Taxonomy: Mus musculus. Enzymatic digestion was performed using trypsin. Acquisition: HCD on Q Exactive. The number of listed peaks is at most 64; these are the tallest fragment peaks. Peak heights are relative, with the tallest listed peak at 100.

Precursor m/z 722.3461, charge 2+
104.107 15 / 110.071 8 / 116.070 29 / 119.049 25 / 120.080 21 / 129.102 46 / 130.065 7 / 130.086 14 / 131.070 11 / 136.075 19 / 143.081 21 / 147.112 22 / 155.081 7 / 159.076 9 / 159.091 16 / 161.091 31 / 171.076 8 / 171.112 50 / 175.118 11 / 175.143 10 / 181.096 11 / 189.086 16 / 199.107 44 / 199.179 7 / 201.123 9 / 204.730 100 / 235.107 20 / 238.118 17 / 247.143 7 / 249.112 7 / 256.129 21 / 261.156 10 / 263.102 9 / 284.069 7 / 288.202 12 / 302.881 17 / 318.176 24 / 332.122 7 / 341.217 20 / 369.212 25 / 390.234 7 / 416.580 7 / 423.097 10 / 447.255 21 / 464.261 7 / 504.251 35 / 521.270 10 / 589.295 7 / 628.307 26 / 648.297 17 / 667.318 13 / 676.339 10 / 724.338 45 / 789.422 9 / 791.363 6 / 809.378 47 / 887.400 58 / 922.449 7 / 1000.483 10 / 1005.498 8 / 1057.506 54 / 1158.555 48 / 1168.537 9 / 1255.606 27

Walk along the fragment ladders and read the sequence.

Neutral mass 1442.678 Da (precursor m/z 722.3461, 2+).

Starting from water plus a proton (19.018), the y series reads from the C-terminus:
y1 147.112: +128.094 = K
y2 261.156: +114.044 = N
y3 318.176: +57.020 = G
y4 504.251: +186.075 = W
y5 667.318: +163.067 = Y
y6 724.338: +57.020 = G
y7 887.400: +163.062 = Y
y8 1000.483: +113.083 = L/I
y9 1057.506: +57.023 = G
y10 1158.555: +101.049 = T
y11 1255.606: +97.051 = P
Difference between MH+ and the last y ion: 188.08 = a mass that would fit G + M, or S + T

That gives [188.08]PTGLYGYWGNK; these steps do not settle the rest. L = Leu or Ile.

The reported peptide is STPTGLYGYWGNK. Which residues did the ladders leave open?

188.08: ST, 188.080 by calculation
Whole peptide: calculated 1442.683 Da, measured 1442.678.

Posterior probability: 99%
Fragment assignments: 129.102 y(1)-H2O, 130.086 y(1)-NH3, 136.075 imm Y, 147.112 y(1), 159.091 imm W, 161.091 a(2), 171.076 b(2)-H2O, 189.086 b(2), 238.118 int PTG-H2O, 256.129 int PTG, 261.156 y(2), 318.176 y(3), 369.212 int PTGL, 504.251 y(4), 589.295 int PTGLYG, 628.307 y(11)(2+), 667.318 y(5), 724.338 y(6), 887.400 y(7), 1000.483 y(8), 1057.506 y(9), 1158.555 y(10), 1255.606 y(11)